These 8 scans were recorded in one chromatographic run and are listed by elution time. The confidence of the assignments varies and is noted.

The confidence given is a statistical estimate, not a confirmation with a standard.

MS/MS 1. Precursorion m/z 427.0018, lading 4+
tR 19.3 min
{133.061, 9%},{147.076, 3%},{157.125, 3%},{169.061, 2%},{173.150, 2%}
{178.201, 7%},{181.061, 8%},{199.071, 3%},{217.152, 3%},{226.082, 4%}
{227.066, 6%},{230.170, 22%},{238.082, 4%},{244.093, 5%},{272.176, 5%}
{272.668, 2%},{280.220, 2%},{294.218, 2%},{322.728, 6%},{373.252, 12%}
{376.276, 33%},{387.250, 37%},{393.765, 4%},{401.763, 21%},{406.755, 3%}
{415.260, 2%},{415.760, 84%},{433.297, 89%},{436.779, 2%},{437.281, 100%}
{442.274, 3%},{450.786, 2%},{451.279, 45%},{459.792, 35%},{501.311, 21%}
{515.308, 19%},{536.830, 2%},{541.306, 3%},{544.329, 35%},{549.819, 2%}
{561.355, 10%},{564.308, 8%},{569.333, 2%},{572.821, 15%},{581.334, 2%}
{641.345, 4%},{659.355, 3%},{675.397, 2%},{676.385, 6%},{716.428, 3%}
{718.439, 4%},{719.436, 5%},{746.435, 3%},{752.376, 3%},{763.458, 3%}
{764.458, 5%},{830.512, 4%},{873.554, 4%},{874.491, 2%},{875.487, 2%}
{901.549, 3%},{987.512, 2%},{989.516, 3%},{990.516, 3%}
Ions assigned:
m/z 376.28: y1
m/z 433.30: y2
m/z 217.15: y2^2+
m/z 561.36: y3
m/z 676.39: y4
m/z 294.22: b1^2+
m/z 322.73: b2^2+
m/z 387.25: b3^2+
m/z 830.51: b4
m/z 415.76: b4^2+
m/z 901.55: b5
m/z 451.28: b5^2+
m/z 515.31: b6^2+
m/z 572.82: b7^2+
m/z 544.33: y3-NH3
m/z 272.67: y3-NH3^2+
m/z 659.36: y4-NH3
m/z 406.76: b4-H2O^2+
m/z 442.27: b5-H2O^2+
m/z 564.31: b7-NH3^2+
m/z 873.55: a5
m/z 244.09: int QN(+0.98)
m/z 230.17: whole tag
Proposed sequence: (+229.16)-K(+229.16)GEGAQN(+0.98)QGK(+229.16)
Confidence: 99%
Modifications: a TMT 6/10/11-plex tag on the N-terminus, a TMT 6/10/11-plex tag on K1, deamidation on N7 and a TMT 6/10/11-plex tag on K10; Calculated monoisotopic mass: 1703.9775 Da; Precursor mass error: +0.4 ppm; Bonds covered: 9 of 9; Protein: Ribosome-binding protein 1 (Rrbp1, Q99PL5); Order not shown by the fragments: none

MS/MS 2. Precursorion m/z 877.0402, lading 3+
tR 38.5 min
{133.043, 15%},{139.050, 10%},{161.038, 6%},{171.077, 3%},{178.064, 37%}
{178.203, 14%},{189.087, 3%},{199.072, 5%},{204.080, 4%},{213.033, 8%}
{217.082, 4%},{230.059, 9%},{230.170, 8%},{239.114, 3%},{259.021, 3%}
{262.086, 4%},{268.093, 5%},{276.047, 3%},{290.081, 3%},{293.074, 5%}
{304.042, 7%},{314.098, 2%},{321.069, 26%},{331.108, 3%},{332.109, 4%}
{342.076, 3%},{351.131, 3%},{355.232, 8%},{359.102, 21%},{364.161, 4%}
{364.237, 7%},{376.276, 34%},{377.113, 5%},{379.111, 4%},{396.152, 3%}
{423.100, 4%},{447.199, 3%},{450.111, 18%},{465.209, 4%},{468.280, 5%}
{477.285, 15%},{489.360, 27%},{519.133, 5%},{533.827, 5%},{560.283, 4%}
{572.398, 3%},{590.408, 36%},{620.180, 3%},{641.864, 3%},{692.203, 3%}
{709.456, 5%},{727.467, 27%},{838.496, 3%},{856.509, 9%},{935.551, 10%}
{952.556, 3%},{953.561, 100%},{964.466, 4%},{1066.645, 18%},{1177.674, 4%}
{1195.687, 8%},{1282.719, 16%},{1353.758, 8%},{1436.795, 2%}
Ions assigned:
m/z 376.28: y1
m/z 489.36: y2
m/z 590.41: y3
m/z 727.47: y4
m/z 364.24: y4^2+
m/z 856.51: y5
m/z 953.56: y6
m/z 477.29: y6^2+
m/z 1066.65: y7
m/z 533.83: y7^2+
m/z 1195.69: y8
m/z 1282.72: y9
m/z 641.86: y9^2+
m/z 1353.76: y10
m/z 321.07: b2
m/z 450.11: b3
m/z 572.40: y3-H2O
m/z 709.46: y4-H2O
m/z 355.23: y4-H2O^2+
m/z 838.50: y5-H2O
m/z 935.55: y6-H2O
m/z 468.28: y6-H2O^2+
m/z 1177.67: y8-H2O
m/z 1436.80: y11-CH4SO
m/z 519.13: b4-H2O
m/z 620.18: b5-H2O
m/z 133.04: a1
m/z 293.07: a2
m/z 171.08: int ST-H2O
m/z 189.09: int ST
m/z 199.07: int ES-H2O
m/z 217.08: int ES
m/z 239.11: int HT
m/z 262.09: int C(+57.02)E-CO
m/z 290.08: int C(+57.02)E
m/z 314.10: int SED-H2O
m/z 332.11: int SED
m/z 359.10: int C(+57.02)ES-H2O
m/z 364.16: int PEH
m/z 377.11: int C(+57.02)ES
m/z 379.11: int C(+57.02)M(+15.99)A
m/z 423.10: int DC(+57.02)M(+15.99)
m/z 465.21: int PEHT
m/z 230.17: whole tag
Proposed sequence: C(+57.02)C(+57.02)ESTSEDC(+57.02)M(+15.99)ASELPEHTIK(+229.16)
Confidence: 99%
Modifications: carbamidomethylation on C1, carbamidomethylation on C2, carbamidomethylation on C9, oxidation on M10 and a TMT 6/10/11-plex tag on K20; Calculated monoisotopic mass: 2628.1015 Da; Precursor mass error: -1.0 ppm; Bonds covered: 12 of 19; Protein: Vitamin D-binding protein (Gc, P21614); Order not shown by the fragments: S4-M10

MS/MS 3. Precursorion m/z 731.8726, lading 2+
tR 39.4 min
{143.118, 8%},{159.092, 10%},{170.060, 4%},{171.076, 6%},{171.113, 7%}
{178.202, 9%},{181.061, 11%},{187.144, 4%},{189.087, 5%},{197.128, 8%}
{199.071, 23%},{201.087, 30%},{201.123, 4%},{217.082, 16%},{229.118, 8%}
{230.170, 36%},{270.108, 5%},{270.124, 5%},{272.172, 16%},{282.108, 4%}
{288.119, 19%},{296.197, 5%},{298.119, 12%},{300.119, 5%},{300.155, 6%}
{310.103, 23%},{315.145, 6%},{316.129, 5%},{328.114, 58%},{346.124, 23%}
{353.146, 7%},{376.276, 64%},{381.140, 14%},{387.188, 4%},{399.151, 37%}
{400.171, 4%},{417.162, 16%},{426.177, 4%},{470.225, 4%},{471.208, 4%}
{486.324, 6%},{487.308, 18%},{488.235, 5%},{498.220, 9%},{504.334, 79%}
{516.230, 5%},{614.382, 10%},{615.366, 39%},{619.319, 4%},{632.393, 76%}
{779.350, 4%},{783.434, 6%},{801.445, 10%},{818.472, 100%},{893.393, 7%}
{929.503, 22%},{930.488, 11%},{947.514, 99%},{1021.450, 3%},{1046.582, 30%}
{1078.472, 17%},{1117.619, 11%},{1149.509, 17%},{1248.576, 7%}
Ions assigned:
m/z 376.28: y1
m/z 504.33: y2
m/z 632.39: y3
m/z 818.47: y4
m/z 947.51: y5
m/z 1046.58: y6
m/z 1117.62: y7
m/z 217.08: b2
m/z 346.12: b3
m/z 417.16: b4
m/z 516.23: b5
m/z 486.32: y2-H2O
m/z 487.31: y2-NH3
m/z 614.38: y3-H2O
m/z 615.37: y3-NH3
m/z 801.45: y4-NH3
m/z 929.50: y5-H2O
m/z 930.49: y5-NH3
m/z 199.07: b2-H2O
m/z 328.11: b3-H2O
m/z 399.15: b4-H2O
m/z 498.22: b5-H2O
m/z 189.09: a2
m/z 488.24: a5
m/z 143.12: int AV-CO
m/z 171.11: int AV
m/z 201.09: int EA
m/z 201.12: int VE-CO
m/z 229.12: int VE
m/z 270.11: int SEA-H2O
m/z 288.12: int SEA
m/z 298.12: int EW-H2O
m/z 300.16: int EAV
m/z 315.15: int WQ
m/z 316.13: int EW
m/z 387.19: int SEAV
m/z 159.09: imm W
m/z 230.17: whole tag
Proposed sequence: ESEAVEWQQK(+229.16)
Confidence: 99%
Modifications: a TMT 6/10/11-plex tag on K10; Calculated monoisotopic mass: 1461.7303 Da; Precursor mass error: +0.3 ppm; Bonds covered: 8 of 9; Protein: Moesin (Msn, P26041); Order not shown by the fragments: E1-S2

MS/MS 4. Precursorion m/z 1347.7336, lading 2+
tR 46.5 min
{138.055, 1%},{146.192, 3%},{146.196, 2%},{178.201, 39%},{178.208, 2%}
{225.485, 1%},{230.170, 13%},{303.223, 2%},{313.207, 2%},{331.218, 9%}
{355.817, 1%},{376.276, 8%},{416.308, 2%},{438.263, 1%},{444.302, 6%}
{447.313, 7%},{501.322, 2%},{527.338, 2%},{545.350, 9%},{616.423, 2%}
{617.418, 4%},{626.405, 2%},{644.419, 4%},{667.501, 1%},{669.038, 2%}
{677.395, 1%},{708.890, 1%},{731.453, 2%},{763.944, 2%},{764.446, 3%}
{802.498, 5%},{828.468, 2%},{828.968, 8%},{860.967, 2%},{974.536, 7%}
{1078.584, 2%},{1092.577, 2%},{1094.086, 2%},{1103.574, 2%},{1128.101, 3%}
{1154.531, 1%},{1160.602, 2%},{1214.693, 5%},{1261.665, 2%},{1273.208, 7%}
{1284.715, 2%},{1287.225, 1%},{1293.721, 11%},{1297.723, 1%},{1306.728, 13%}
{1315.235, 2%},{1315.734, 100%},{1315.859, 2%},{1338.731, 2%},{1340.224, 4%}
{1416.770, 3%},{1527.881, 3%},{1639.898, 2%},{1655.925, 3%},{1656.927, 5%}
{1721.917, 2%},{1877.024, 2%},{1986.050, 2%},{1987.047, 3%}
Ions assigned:
m/z 376.28: y1
m/z 447.31: y2
m/z 617.42: y4
m/z 331.22: b1
m/z 444.30: b2
m/z 545.35: b3
m/z 644.42: b4
m/z 731.45: b5
m/z 974.54: b7
m/z 1103.57: b8
m/z 1160.60: b9
m/z 1214.69: y10-CH4SO
m/z 1261.67: y10-NH3
m/z 708.89: y11-H2O^2+
m/z 1655.93: y14-CH4SO
m/z 1986.05: y17-CH4SO
m/z 527.34: b3-H2O
m/z 626.41: b4-H2O
m/z 303.22: a1
m/z 416.31: a2
m/z 616.42: a4
m/z 1315.24: p-CH4SO^2+
m/z 1338.73: p-NH3^2+
m/z 230.17: whole tag
m/z 1315.73: p-CH4SO^2+ 13C
m/z 1656.93: y14-CH4SO 13C
m/z 1987.05: y17-CH4SO 13C
Proposed sequence: (+229.16)-TITVSQDEGVRPSTTM(+15.99)QGLAK(+229.16) as its M+1 isotope
Confidence: 95%
Modifications: a TMT 6/10/11-plex tag on the N-terminus, oxidation on M16 and a TMT 6/10/11-plex tag on K21; Calculated monoisotopic mass: 2692.4471 Da; Bonds covered: 11 of 20; Order not shown by the fragments: Q6-D7, V10-Q17, G18-L19

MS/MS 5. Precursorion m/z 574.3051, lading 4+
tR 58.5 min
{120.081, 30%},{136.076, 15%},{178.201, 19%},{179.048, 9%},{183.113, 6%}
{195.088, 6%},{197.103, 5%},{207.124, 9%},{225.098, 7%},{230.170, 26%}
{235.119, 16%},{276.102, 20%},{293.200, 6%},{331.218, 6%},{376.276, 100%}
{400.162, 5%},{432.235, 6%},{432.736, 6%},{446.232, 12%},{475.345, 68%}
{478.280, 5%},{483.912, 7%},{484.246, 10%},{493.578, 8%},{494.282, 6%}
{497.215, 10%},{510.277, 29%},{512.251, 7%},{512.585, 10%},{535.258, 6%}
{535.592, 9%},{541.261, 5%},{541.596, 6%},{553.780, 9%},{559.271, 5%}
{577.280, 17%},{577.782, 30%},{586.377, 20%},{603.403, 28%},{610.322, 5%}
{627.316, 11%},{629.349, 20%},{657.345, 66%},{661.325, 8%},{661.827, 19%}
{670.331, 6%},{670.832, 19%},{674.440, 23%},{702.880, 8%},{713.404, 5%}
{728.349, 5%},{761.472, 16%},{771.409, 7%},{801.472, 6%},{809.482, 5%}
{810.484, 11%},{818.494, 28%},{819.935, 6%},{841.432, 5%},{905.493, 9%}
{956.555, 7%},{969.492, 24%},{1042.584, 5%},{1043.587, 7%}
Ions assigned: -
Proposed sequence: unassigned

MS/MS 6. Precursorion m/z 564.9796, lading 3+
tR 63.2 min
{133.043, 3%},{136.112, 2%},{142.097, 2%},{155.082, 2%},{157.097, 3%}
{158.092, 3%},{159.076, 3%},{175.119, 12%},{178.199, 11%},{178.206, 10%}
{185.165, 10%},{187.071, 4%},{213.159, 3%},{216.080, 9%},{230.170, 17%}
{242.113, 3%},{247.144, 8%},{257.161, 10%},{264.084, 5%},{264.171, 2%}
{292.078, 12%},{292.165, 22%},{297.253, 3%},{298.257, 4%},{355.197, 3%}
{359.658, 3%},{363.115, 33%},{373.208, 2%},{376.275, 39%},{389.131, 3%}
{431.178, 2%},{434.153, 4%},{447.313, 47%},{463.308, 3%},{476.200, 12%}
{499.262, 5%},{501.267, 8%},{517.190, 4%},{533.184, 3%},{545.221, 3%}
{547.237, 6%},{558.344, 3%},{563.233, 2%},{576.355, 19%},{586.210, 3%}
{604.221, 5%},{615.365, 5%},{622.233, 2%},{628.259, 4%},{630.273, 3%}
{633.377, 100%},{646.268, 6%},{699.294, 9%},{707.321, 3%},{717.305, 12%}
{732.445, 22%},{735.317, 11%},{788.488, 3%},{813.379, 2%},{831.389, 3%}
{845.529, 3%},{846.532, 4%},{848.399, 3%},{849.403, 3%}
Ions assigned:
m/z 376.28: y1
m/z 447.31: y2
m/z 576.36: y3
m/z 633.38: y4
m/z 732.45: y5
m/z 845.53: y6
m/z 292.08: b2
m/z 363.12: b3
m/z 476.20: b4
m/z 563.23: b5
m/z 735.32: b7
m/z 848.40: b8
m/z 558.34: y3-H2O
m/z 615.37: y4-H2O
m/z 545.22: b5-H2O
m/z 646.27: b6-H2O
m/z 717.31: b7-H2O
m/z 133.04: a1
m/z 264.08: a2
m/z 707.32: a7
m/z 157.10: int VG
m/z 159.08: int GE-CO
m/z 185.17: int LV-CO
m/z 187.07: int GE
m/z 213.16: int LV
m/z 373.21: int ALST
m/z 230.17: whole tag
m/z 849.40: b8 13C
Proposed sequence: C(+57.02)MALSTAILVGEAK(+229.16)
Confidence: 99%
Modifications: carbamidomethylation on C1 and a TMT 6/10/11-plex tag on K14; Calculated monoisotopic mass: 1691.9153 Da; Precursor mass error: +1.0 ppm; Bonds covered: 11 of 13; Protein: Methylmalonate-semialdehyde/malonate-semialdehyde dehydrogenase [acylating], mitochondrial (Aldh6a1, Q9EQ20); Order not shown by the fragments: C1-M2, T6-A7

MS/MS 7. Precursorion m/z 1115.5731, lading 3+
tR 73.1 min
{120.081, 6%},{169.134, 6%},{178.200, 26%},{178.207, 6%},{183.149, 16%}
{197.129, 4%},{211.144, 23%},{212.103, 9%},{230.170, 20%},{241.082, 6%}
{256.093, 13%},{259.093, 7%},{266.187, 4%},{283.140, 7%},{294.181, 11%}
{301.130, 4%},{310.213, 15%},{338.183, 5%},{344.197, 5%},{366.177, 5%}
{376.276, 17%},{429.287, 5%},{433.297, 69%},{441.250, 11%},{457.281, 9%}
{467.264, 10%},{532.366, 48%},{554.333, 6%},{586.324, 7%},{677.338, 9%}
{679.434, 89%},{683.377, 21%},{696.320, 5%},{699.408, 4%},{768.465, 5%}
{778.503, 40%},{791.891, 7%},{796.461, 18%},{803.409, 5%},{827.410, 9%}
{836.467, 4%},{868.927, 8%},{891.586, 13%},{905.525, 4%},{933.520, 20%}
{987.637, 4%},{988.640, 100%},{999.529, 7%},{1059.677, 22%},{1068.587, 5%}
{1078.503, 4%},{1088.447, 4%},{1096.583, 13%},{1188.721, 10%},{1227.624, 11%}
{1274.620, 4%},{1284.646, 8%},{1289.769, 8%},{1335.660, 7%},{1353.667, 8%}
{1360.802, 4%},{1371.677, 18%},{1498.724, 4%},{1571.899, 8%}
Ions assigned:
m/z 376.28: y1
m/z 433.30: y2
m/z 532.37: y3
m/z 679.43: y4
m/z 778.50: y5
m/z 891.59: y6
m/z 988.64: y7
m/z 1059.68: y8
m/z 1188.72: y9
m/z 1289.77: y10
m/z 1360.80: y11
m/z 1571.90: y13
m/z 696.32: b7
m/z 1335.66: b12
m/z 1498.72: b13
m/z 256.09: b3-H2O
m/z 169.13: int PV-CO
m/z 183.15: int PL-CO
m/z 197.13: int PV
m/z 211.14: int PL
m/z 212.10: int PN
m/z 241.08: int EE-H2O
m/z 259.09: int EE
m/z 283.14: int PNA
m/z 294.18: int PPV
m/z 301.13: int HY
m/z 310.21: int PLV
m/z 344.20: int PVF
m/z 441.25: int PPVF
m/z 457.28: int PVFL
m/z 554.33: int PPVFL
m/z 586.32: int PVFLE
m/z 683.38: int PPVFLE
m/z 699.41: int PVFLEI
m/z 120.08: imm F
m/z 230.17: whole tag
Proposed sequence: GSEEPPVFLEIHYMGSPNATEAPLVFVGK(+229.16)
Confidence: 99%
Modifications: a TMT 6/10/11-plex tag on K29; Calculated monoisotopic mass: 3343.7002 Da; Precursor mass error: -0.8 ppm; Bonds covered: 15 of 28; Protein: Cytosol aminopeptidase (Lap3, Q9CPY7); Order not shown by the fragments: G1-V7, F8-H12, M14-S16, P17-N18

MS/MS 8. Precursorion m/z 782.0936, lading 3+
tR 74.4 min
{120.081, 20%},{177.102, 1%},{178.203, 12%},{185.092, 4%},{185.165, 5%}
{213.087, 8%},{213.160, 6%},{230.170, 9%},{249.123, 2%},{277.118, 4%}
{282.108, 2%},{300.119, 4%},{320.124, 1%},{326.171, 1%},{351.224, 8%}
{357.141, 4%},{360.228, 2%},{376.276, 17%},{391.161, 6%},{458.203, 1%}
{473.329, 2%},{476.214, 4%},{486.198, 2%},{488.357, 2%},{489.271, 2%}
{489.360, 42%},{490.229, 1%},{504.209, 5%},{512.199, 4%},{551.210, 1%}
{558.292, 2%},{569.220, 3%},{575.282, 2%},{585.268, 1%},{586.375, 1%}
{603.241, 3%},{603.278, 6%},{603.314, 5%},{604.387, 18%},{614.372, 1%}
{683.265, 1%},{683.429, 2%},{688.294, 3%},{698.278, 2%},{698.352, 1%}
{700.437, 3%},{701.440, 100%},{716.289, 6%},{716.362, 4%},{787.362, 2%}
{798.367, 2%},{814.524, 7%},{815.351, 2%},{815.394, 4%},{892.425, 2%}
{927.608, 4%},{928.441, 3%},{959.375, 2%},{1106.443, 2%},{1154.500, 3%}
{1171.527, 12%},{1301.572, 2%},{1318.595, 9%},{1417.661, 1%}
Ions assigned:
m/z 376.28: y1
m/z 489.36: y2
m/z 604.39: y3
m/z 701.44: y4
m/z 351.22: y4^2+
m/z 814.52: y5
m/z 927.61: y6
m/z 213.16: b2
m/z 360.23: b3
m/z 489.27: b4
m/z 603.31: b5
m/z 815.39: b7
m/z 1171.53: b11
m/z 1318.60: b12
m/z 1417.66: b13
m/z 586.38: y3-H2O
m/z 683.43: y4-H2O
m/z 798.37: b7-NH3
m/z 1154.50: b11-NH3
m/z 1301.57: b12-NH3
m/z 185.17: a2
m/z 185.09: int PS
m/z 213.09: int PD
m/z 249.12: int FE-CO
m/z 277.12: int FE
m/z 282.11: int DPS-H2O
m/z 300.12: int DPS
m/z 320.12: int DGF
m/z 326.17: int IPD
m/z 357.14: int PSDG
m/z 391.16: int FEN
m/z 490.23: int VFEN
m/z 504.21: int PSDGF
m/z 512.20: int PDPSD
m/z 569.22: int PDPSDG
m/z 603.28: int PSDGFV
m/z 120.08: imm F
m/z 230.17: whole tag
Proposed sequence: IVFENPDPSDGFVLIPDLK(+229.16)
Confidence: 99%
Modifications: a TMT 6/10/11-plex tag on K19; Calculated monoisotopic mass: 2343.2565 Da; Precursor mass error: +1.1 ppm; Bonds covered: 13 of 18; Protein: m7GpppX diphosphatase (Dcps, Q9DAR7); Order not shown by the fragments: I1-V2, P6-D7, P8-G11

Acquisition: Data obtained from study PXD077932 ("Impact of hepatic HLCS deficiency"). Sample species: Mus musculus. Sample conditions: run type: fraction series; material: liver; genotype: Hlcs floxed; time: 24 h fasted; tmt mix: eGFP-injected control and iCre-injected Hlcs liver knockout; fraction: 3. Protein cleavage by trypsin. Setup: Orbitrap Fusion Lumos, HCD.